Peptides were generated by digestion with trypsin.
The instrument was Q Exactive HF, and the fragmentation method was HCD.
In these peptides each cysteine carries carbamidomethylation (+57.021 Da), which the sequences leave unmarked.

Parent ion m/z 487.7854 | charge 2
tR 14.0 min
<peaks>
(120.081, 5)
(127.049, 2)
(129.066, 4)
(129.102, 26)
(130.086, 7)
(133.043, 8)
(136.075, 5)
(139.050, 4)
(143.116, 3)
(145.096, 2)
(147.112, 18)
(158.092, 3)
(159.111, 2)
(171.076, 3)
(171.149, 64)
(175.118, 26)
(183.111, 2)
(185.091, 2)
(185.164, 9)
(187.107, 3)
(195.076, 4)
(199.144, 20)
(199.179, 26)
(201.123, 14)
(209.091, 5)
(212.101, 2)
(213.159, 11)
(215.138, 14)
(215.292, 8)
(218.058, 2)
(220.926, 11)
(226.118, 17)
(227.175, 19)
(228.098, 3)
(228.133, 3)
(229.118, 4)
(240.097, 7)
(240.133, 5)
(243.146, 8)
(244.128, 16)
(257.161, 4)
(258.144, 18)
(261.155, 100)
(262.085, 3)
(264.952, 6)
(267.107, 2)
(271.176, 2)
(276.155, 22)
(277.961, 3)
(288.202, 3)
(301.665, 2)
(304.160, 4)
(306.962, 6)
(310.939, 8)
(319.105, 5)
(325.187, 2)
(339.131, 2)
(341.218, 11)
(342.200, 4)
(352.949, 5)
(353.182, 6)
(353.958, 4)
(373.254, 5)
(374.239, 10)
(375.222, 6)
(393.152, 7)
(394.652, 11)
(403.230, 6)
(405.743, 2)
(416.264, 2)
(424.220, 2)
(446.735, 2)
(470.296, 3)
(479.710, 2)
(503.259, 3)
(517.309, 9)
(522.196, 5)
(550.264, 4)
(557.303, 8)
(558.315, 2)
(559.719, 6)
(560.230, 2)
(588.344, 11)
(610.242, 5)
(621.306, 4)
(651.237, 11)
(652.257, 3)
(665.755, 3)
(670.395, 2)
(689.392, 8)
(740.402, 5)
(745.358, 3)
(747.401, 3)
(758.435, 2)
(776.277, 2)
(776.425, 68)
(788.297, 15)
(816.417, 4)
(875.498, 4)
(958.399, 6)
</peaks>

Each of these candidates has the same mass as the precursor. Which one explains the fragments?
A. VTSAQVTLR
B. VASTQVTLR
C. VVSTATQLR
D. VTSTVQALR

(C)
Matches (b and y ions) = 4 for A, 4 for B, 9 for C and 4 for D.

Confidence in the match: 0.99
Marked peaks: y(1)-NH3 158.09 | a(2) 171.15 | y(1) 175.12 | b(2) 199.14 | y(2)-NH3 271.18 | y(2) 288.20 | y(3) 416.26 | y(4) 517.31 | y(5) 588.34 | y(6) 689.39 | y(7) 776.43 | y(8) 875.50